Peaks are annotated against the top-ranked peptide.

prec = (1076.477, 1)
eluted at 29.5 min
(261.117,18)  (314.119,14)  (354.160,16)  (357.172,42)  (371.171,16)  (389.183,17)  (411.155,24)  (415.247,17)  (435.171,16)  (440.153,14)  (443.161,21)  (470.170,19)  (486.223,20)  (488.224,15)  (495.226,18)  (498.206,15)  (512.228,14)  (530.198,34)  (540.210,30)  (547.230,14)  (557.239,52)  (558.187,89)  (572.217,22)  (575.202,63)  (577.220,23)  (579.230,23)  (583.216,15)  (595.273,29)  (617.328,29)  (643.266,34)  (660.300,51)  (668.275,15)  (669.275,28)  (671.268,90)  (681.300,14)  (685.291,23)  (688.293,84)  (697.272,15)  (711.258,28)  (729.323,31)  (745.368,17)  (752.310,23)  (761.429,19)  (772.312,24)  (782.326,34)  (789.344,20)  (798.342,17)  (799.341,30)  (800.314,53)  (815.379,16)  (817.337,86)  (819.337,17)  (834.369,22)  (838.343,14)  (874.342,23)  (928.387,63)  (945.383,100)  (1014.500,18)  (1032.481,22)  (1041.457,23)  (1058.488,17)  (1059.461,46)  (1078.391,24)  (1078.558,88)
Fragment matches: 745.37 -> y6+, 575.20 -> b5+, 688.29 -> b6+, 817.34 -> b7+, 945.38 -> b8+, 443.16 -> b4-H2O+, 558.19 -> b5-NH3+, 671.27 -> b6-NH3+, 800.31 -> b7-NH3+, 660.30 -> a6+, 789.34 -> a7+, 1058.49 -> p-H2O+, 1059.46 -> p-NH3+, 357.17 -> internal ENL, 486.22 -> internal ENLE
Best match: MEAENLEQL, near certain
Modified residues: none
Share of listed intensity explained: 41%
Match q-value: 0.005
From protein: Laminin subunit gamma-1 (LAMC1, P11047)
Protein positions: 1291-1299
Taxon: Homo sapiens

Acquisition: Organism: Homo sapiens. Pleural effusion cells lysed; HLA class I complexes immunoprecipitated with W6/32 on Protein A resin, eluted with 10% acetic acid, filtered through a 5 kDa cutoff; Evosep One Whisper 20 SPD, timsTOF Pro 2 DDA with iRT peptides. Experimental condition: material: pleural effusion cells; clinical group: epithelioid malignant pleural mesothelioma; extract: HLA class I peptides (W6/32 immunoprecipitation). No protease was added before measurement. Acquired on Bruker Daltonics timsTOF series.